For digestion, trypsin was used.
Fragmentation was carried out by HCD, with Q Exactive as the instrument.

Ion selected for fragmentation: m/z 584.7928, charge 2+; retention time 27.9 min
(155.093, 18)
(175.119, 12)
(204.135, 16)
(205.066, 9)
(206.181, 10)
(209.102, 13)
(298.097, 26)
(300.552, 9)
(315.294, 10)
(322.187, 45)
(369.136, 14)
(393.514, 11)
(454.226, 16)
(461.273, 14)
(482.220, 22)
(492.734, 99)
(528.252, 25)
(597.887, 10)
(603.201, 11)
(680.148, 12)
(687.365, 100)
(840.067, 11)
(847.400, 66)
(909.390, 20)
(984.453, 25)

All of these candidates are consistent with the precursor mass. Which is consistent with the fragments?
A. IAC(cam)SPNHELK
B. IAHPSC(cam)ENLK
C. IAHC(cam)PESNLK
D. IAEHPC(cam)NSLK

Choice C, IAHC(cam)PESNLK. Series b and y, matched ions: 4 for A, 6 for B, 9 for C and 5 for D.

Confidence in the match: confident, 99%
Matched peaks: internal AH (209.10), internal HC(cam) (298.10), b3 (322.19), internal AHC(cam) (369.14), a4 (454.23), y4 (461.27), b4 (482.22), y8 2+ (492.73), y9 2+ (528.25), y6 (687.37), y7 (847.40), b8 (909.39), y8 (984.45)